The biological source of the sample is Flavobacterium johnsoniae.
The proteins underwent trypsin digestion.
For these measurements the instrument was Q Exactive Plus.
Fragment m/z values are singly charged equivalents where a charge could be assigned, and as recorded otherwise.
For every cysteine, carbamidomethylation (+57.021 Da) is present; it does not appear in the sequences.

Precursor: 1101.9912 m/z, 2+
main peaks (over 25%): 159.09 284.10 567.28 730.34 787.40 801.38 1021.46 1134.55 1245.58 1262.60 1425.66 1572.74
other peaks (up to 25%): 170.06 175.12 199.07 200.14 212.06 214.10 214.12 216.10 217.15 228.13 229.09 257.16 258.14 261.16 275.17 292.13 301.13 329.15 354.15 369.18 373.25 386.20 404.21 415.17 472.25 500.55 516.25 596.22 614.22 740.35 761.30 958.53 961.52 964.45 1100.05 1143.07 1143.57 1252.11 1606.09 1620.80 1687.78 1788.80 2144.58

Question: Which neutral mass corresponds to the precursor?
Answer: From (m/z − 1.00728) × 2 we get 2201.968 Da.

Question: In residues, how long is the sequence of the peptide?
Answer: A total of 17 residues.

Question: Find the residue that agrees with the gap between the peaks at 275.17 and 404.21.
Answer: Gap of 129.04 observed, consistent with residue mass 129.04 for glutamate (E).

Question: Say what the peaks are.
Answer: y2 +QK at 275.17 | y3 +E at 404.21 | y4 +Y at 567.28 | y5 +Y at 730.34 | y6 +A at 801.38 | y7 +Y at 964.45 | y8 +G at 1021.46 | y9 +L at 1134.55 | y10 +Q at 1262.60 | y11 +Y at 1425.66 | y12 +F at 1572.74 | y13 +D at 1687.78 | y14 +T at 1788.80 | b2 +WN at 301.13 | b3 +N at 415.17 | y2-18 at 257.16 | y2-17 at 258.14 | y3-18 at 386.20 | y10-17 at 1245.58 | b2-17 at 284.10 | b5-17 at 614.22 | b6-17 at 761.30 | int NT at 216.10 | int NN at 229.09 | int YQ at 292.13 | W immonium at 159.09

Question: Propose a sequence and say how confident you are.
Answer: WNNTDFYQLGYAYYEQK 0.99

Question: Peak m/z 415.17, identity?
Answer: Ion: b3. m/z: 415.17. Corresponds to the first 3 residues (WNN), charge 1+.

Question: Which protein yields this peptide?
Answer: Ancillary SecYEG translocon subunit/Cell division coordinator CpoB TPR domain-containing protein (BKM63_12280, A0A1J7BRK3), residues 277 to 293; it is shared, with other genes numbering 1.

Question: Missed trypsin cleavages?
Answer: Zero missed sites.

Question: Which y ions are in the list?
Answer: y2, y3, y4, y5, y6, y7, y8, y9, y10, y11, y12, y13 and y14.